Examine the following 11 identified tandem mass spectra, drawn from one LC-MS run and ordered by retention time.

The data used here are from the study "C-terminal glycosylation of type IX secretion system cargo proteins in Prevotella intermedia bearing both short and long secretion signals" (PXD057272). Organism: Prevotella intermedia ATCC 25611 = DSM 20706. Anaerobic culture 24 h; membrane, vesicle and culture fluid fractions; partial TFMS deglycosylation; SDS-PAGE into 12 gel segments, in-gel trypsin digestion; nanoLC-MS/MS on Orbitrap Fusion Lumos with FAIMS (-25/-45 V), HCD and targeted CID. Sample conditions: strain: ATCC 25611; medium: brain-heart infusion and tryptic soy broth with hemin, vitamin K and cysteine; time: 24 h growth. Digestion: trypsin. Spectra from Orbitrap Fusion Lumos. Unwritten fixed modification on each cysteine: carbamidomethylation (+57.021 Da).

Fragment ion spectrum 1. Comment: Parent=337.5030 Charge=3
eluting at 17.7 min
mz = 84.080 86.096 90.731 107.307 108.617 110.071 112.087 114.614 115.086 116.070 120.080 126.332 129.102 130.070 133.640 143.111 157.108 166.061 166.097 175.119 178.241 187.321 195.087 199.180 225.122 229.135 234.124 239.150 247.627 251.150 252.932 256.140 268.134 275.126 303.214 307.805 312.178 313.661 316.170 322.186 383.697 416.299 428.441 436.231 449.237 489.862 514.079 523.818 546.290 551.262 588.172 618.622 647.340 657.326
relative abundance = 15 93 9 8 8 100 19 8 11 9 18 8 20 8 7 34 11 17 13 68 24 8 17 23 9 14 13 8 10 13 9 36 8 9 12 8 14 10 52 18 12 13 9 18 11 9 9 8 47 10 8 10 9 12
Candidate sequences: {"RRM(ox)DNFR": "very likely"}
Calculated monoisotopic mass: 1009.4876 Da
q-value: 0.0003
Observed mass: 1009.487 Da
Interpreted peaks: 175.119: y1 | 316.170: parent-CH4SO³⁺ | 112.087: imm(R-NH3) | 120.080: imm(F) | 322.186: y2 | 436.231: y3 | 157.108: b2²⁺ | 551.262: y4

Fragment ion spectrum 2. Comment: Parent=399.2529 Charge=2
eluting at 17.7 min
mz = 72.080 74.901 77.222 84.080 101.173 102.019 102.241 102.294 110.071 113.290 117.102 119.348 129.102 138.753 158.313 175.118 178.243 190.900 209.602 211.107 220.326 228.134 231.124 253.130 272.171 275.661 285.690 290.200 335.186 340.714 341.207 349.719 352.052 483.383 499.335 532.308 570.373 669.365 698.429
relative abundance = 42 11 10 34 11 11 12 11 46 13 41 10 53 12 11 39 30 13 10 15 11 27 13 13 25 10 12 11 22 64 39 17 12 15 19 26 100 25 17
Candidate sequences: {"VQAVKPR": "near certain"}
Calculated monoisotopic mass: 796.4919 Da
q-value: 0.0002
Observed mass: 796.491 Da
Interpreted peaks: 570.373: y5 | 72.080: imm(V) | 341.207: y6-NH3²⁺ | 175.118: y1 | 84.080: imm(K-NH3) | 228.134: b2 | 272.171: y2 | 499.335: y4 | 698.429: y6 | 349.719: y6²⁺ | 211.107: b2-NH3 | 285.690: y5²⁺

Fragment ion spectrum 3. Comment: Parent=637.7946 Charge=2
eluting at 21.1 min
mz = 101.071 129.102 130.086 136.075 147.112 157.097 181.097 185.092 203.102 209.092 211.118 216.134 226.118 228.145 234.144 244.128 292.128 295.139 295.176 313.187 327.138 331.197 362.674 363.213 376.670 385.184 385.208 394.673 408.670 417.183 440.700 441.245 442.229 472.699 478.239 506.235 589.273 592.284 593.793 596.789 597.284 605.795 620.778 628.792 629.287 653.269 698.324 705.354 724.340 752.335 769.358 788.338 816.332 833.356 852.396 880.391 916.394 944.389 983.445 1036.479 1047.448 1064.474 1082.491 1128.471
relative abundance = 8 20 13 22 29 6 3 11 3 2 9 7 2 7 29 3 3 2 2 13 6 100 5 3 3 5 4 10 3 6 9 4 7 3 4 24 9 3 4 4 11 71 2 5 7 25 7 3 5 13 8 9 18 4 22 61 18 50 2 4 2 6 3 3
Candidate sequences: {"ARYDM(ox)YQPSK": "near certain"}
Calculated monoisotopic mass: 1273.5761 Da
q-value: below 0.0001
Observed mass: 1273.575 Da
Interpreted peaks: 331.197: y3 | 605.795: parent-CH4SO²⁺ | 880.391: b7-CH4SO | 944.389: b7 | 234.144: y2 | 147.112: y1 | 653.269: b5 | 506.235: b4 | 136.075: imm(Y) | 129.102: y1-H2O | 816.332: b6 | 916.394: a7 | 130.086: y1-NH3 | 752.335: b6-CH4SO | 313.187: y3-H2O | 185.092: int. PS | 211.118: b2-NH3 | 788.338: a6 | 589.273: b5-CH4SO | 101.071: imm(Q) | 769.358: y6 | 216.134: y2-H2O | 442.229: y4-NH3 | 629.287: parent-NH3²⁺ | 228.145: b2 | 327.138: b5²⁺ | 1064.474: b9-CH4SO | 157.097: int. PS-CO | 628.792: parent-H2O²⁺ | 385.184: y6²⁺ | 441.245: y4-H2O | 478.239: a4 | 376.670: y6-NH3²⁺ | 408.670: b6²⁺ | 705.354: y6-CH4SO | 292.128: int. YQ | 472.699: b7²⁺ | 1128.471: b9 | 363.213: a3 | 1047.448: y8 | 226.118: int. QP | 983.445: y8-CH4SO

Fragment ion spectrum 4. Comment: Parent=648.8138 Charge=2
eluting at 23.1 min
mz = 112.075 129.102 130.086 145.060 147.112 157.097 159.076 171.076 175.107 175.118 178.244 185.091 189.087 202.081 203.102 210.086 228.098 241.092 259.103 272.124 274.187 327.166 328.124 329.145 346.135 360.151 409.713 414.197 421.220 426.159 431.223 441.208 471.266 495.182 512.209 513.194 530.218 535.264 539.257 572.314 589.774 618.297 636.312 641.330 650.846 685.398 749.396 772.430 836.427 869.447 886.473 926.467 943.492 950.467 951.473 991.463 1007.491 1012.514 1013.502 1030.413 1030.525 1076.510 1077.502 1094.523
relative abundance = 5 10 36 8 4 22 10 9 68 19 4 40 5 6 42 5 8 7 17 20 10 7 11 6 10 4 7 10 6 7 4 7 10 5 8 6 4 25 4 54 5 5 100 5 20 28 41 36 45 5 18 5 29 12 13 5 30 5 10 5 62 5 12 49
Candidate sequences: {"TTSGNSITNM(ox)VR": "near certain"}
Calculated monoisotopic mass: 1295.6140 Da
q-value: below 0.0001
Observed mass: 1295.613 Da
Interpreted peaks: 636.312: y5 | 175.107: a2 | 1030.525: y10-CH4SO | 572.314: y5-CH4SO | 1094.523: y10 | 836.427: y7 | 203.102: b2 | 749.396: y6 | 185.091: b2-H2O | 772.430: y7-CH4SO | 1007.491: y9 | 943.492: y9-CH4SO | 685.398: y6-CH4SO | 535.264: y4 | 272.124: b3-H2O | 175.118: y1 | 886.473: y8-CH4SO | 259.103: int. SGN | 951.473: y8+i | 1077.502: y10-NH3 | 950.467: y8 | 471.266: y4-CH4SO | 346.135: int. SGNS | 274.187: y2 | 171.076: int. TS-H2O | 145.060: int. SG | 241.092: int. SGN-H2O | 409.713: y7-H2O²⁺ | 329.145: b4-H2O | 421.220: y3 | 202.081: int. NS | 189.087: int. TS | 1076.510: y10-H2O | 618.297: y5-H2O | 589.774: y11-NH3²⁺ | 539.257: y10-NH3²⁺ | 360.151: int. TSGN | 530.218: b6-H2O

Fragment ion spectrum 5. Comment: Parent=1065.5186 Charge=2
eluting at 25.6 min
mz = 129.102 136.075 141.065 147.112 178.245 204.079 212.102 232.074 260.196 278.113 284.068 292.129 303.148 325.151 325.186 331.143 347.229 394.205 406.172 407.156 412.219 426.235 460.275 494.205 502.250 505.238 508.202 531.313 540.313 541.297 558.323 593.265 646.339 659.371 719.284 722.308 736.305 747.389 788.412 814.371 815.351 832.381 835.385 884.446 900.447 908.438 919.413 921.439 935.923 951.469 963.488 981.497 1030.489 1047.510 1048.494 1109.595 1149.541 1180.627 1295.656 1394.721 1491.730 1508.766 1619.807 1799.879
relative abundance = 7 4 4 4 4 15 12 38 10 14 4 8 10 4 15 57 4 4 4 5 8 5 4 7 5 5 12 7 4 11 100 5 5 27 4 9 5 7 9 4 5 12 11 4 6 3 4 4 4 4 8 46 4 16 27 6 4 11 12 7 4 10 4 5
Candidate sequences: {"CAVYQNVDAKPHTDAAEIK": "near certain"}
Calculated monoisotopic mass: 2129.0212 Da
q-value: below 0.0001
Protein: Malonyl CoA-acyl carrier protein transacylase (fabD, A0A0H5B1Y7)
Location: 223-241
Observed mass: 2129.023 Da
Interpreted peaks: 331.143: b3 | 981.497: y9 | 232.074: b2 | 204.079: a2 | 1295.656: y12 | 1180.627: y11 | 1508.766: y14 | 260.196: y2 | 303.148: a3 | 412.219: int. DAKP | 292.129: int. YQ | 963.488: y9-H2O | 129.102: y1-H2O | 494.205: b4 | 1394.721: y13 | 531.313: y5 | 747.389: y7 | 1109.595: y10 | 900.447: y16²⁺ | 736.305: b6 | 646.339: y6 | 593.265: int. PHTDAA | 505.238: int. VYQN | 1799.879: y16 | 136.075: imm(Y) | 147.112: y1 | 1149.541: b10 | 1491.730: y14-NH3 | 1619.807: y15-NH3 | 884.446: y8 | 460.275: y4 | 719.284: b6-NH3 | 406.172: int. YQN | 935.923: b17²⁺

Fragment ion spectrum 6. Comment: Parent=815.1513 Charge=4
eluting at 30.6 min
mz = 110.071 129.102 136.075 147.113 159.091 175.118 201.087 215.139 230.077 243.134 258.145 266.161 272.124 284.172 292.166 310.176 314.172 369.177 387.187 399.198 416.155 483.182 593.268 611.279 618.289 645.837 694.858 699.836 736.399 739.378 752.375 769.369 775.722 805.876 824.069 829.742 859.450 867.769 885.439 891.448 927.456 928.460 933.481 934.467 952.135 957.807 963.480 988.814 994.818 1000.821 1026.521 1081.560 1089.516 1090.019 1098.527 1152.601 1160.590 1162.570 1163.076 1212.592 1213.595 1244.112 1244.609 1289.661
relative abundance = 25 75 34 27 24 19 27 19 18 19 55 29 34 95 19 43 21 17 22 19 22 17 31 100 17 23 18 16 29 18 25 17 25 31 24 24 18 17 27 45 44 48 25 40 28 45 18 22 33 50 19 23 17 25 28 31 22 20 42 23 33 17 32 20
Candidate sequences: {"SGIEAEALYKDSFEKYHHATQLKPDDHK": "near certain"}
Calculated monoisotopic mass: 3256.5789 Da
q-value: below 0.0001
Protein: SIR2 family protein (CTM53_04020, A0AAJ3RSN6)
Location: 547-574
Observed mass: 3256.576 Da
Interpreted peaks: 611.279: y5 | 284.172: y2 | 129.102: y1-H2O | 258.145: b3 | 1000.821: y25³⁺ | 957.807: y24³⁺ | 1163.076: y19²⁺+i | 272.124: int. AEA | 136.075: imm(Y) | 1244.609: y20²⁺+i | 1152.601: y10 | 593.268: y5-H2O | 266.161: y2-H2O | 1098.527: y18²⁺ | 147.113: y1 | 201.087: int. EA | 1090.019: y18-NH3²⁺ | 110.071: imm(H) | 829.742: y20³⁺ | 1081.560: y9 | 387.187: b4 | 314.172: int. IEA | 1289.661: y11 | 1162.570: y19²⁺ | 243.134: int. IE | 399.198: y3 | 215.139: int. IE-CO | 292.166: int. YK | 739.378: y6 | 859.450: y14²⁺ | 1244.112: y20²⁺ | 1089.516: y18-H2O²⁺ | 369.177: b4-H2O
Likely co-fragmented peptide: NDWGEVPNKYDYK, 2+, precursor 814.37. Ions: 230.077: b2 | 310.176: y2 | 416.155: b3 | 927.456: y7 | 1026.521: y8 | 1212.592: y10

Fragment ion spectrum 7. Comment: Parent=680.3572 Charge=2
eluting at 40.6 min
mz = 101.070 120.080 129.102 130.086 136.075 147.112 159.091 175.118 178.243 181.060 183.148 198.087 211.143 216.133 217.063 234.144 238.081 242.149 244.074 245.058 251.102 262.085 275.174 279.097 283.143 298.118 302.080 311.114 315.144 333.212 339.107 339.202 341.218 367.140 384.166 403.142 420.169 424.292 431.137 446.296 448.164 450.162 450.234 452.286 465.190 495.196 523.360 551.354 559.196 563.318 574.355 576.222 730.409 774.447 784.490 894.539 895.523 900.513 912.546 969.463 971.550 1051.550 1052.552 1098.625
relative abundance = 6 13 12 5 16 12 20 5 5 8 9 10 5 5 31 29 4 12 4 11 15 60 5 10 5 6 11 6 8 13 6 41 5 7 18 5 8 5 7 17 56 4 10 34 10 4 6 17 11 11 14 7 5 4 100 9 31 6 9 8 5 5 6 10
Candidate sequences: {"M(ox)NWQPIQLVSK": "near certain"}
Calculated monoisotopic mass: 1358.7017 Da
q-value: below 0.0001
Observed mass: 1358.700 Da
Interpreted peaks: 784.490: y7 | 262.085: b2 | 448.164: b3 | 339.202: int. QPI | 452.286: int. PIQL | 895.523: y8-NH3 | 234.144: y2 | 159.091: imm(W) | 384.166: b3-CH4SO | 551.354: int. PIQLV | 446.296: y4 | 574.355: y5 | 333.212: y3 | 129.102: y1-H2O | 242.149: int. IQ | 147.112: y1 | 559.196: b4-NH3 | 245.058: b2-NH3 | 1098.625: y9 | 198.087: b2-CH4SO | 894.539: y8-H2O | 912.546: y8 | 183.148: int. PI-CO | 420.169: a3 | 315.144: int. WQ | 576.222: b4 | 431.137: b3-NH3 | 101.070: imm(Q) | 130.086: y1-NH3 | 216.133: y2-H2O | 211.143: int. PI | 341.218: int. QLV | 244.074: b2-H2O

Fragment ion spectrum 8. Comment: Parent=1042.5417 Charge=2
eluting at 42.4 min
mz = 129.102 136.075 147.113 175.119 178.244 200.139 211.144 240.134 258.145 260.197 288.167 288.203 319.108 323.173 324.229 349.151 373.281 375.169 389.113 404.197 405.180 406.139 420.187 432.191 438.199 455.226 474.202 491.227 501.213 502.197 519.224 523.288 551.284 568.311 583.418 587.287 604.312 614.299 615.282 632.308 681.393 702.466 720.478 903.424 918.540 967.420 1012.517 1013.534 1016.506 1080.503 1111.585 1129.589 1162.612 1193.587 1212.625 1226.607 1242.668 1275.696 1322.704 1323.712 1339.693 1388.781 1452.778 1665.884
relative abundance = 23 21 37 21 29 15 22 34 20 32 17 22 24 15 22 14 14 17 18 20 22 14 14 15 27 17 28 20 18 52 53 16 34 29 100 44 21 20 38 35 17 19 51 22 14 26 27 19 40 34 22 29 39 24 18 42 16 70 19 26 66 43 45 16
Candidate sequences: {"LSGM(ox)NLIIDEM(ox)DHPLIIK": "near certain"}
Calculated monoisotopic mass: 2083.0693 Da
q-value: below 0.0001
Observed mass: 2083.069 Da
Interpreted peaks: 583.418: y5 | 1275.696: y11-CH4SO | 1339.693: y11 | 519.224: b5 | 502.197: b5-NH3 | 720.478: y6 | 1452.778: y12 | 1388.781: y12-CH4SO | 1226.607: y10 | 1162.612: y10-CH4SO | 615.282: b6-NH3 | 147.113: y1 | 632.308: b6 | 240.134: b3-H2O | 260.197: y2 | 568.311: b6-CH4SO | 319.108: int. GM(ox)N | 129.102: y1-H2O | 324.229: int. PLI | 405.180: b4 | 1111.585: y9 | 604.312: a6 | 491.227: a5 | 258.145: b3 | 614.299: b6-H2O | 501.213: b5-H2O | 681.393: b7-CH4SO | 455.226: b5-CH4SO | 375.169: int. M(ox)NL | 432.191: int. GM(ox)NL | 406.139: int. SGM(ox)N | 918.540: y8-CH4SO | 373.281: y3

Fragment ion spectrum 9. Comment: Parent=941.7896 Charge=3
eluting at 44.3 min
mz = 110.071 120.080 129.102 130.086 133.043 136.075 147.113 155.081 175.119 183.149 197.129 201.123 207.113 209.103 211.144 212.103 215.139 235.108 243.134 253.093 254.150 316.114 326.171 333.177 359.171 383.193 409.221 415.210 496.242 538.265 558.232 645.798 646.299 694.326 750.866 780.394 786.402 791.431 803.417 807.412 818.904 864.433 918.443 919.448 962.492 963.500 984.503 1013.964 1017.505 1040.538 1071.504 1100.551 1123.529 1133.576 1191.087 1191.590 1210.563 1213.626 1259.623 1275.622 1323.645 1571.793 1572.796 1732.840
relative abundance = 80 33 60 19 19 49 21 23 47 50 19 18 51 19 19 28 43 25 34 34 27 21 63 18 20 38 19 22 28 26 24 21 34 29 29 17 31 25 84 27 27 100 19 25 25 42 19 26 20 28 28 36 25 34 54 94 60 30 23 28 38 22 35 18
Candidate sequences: {"SFAHDADLYRNPLLSCVGGGSVNFAR": "near certain"}
Calculated monoisotopic mass: 2822.3558 Da
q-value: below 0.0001
Observed mass: 2822.347 Da
Interpreted peaks: 864.433: y9 | 1191.590: y22²⁺+i | 110.071: imm(H) | 1210.563: y12 | 1191.087: y22²⁺ | 207.113: a2 | 136.075: imm(Y) | 175.119: y1 | 963.500: y10 | 1323.645: y13 | 1133.576: y21²⁺ | 120.080: imm(F) | 694.326: b12²⁺ | 750.866: b13²⁺ | 1040.538: y19²⁺ | 807.412: y8 | 235.108: b2 | 1123.529: y11 | 558.232: b5 | 1259.623: y23²⁺ | 645.798: b11²⁺ | 133.043: imm(C(cam))
Likely co-fragmented peptide: VGPLDAELTECPNFLM(ox)VDHKEFSR, 3+, precursor 940.78. Ions: 254.150: b3 | 409.221: y3 | 538.265: y4 | 803.417: y6 | 918.443: y7 | 1017.505: y8

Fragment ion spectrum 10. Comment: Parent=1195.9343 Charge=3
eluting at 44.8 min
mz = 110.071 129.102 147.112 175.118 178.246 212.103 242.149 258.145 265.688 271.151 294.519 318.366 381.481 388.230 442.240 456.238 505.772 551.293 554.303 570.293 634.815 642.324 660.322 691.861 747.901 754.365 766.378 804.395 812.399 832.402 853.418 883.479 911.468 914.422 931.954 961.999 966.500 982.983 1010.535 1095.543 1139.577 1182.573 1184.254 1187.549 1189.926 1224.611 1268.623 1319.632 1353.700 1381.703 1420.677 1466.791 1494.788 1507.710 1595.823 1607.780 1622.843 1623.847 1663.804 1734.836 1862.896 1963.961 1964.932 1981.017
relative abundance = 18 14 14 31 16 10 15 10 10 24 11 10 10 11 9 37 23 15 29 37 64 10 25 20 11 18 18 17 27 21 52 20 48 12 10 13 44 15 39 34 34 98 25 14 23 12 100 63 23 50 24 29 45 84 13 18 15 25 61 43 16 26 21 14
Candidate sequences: {"RNPSVSGNVVEEILQTQAGVSTHSELSSQYNVR": "near certain"}
Calculated monoisotopic mass: 3584.7819 Da
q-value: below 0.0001
Observed mass: 3584.781 Da
Interpreted peaks: 1268.623: b12 | 1182.573: y10 | 1507.710: y13 | 634.815: b12²⁺ | 1319.632: y11 | 1663.804: y15 | 853.418: y7 | 1381.703: b13 | 911.468: b9 | 1494.788: b14 | 966.500: y8 | 1734.836: y16 | 1010.535: b10 | 456.238: b9²⁺ | 570.293: b11²⁺ | 1095.543: y9 | 1139.577: b11 | 175.118: y1 | 1466.791: a14 | 554.303: b5 | 812.399: b8 | 660.322: y11²⁺ | 1623.847: b15+i | 1420.677: y12 | 271.151: b2 | 1189.926: parent-H2O³⁺ | 505.772: b10²⁺ | 832.402: y15²⁺ | 110.071: imm(H) | 754.365: y13²⁺ | 766.378: y6 | 1862.896: y17 | 242.149: int. LQ | 1622.843: b15 | 551.293: y4 | 961.999: b18²⁺ | 747.901: b14²⁺ | 388.230: y3 | 931.954: y17²⁺ | 212.103: int. NP

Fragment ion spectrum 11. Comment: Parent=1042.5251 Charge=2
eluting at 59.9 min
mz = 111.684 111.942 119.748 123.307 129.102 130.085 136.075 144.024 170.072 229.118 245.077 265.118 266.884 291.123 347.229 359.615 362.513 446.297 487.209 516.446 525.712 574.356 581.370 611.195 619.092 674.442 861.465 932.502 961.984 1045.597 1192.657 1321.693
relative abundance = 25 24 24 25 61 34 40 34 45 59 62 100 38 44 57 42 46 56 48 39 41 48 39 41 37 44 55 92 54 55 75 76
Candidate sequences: {"EYLDELEFLADTAGAVTVK": "very likely"}
Calculated monoisotopic mass: 2083.0361 Da
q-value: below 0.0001
Protein: GTPase HflX (hflX, A0A2D3L857)
Location: 31-49
Observed mass: 2083.036 Da
Interpreted peaks: 265.118: a2 | 932.502: y10 | 1321.693: y13 | 1192.657: y12 | 245.077: int. DE | 129.102: y1-H2O | 229.118: int. LD | 347.229: y3 | 446.297: y4 | 1045.597: y11 | 861.465: y9 | 574.356: y6 | 136.075: imm(Y) | 130.085: y1-NH3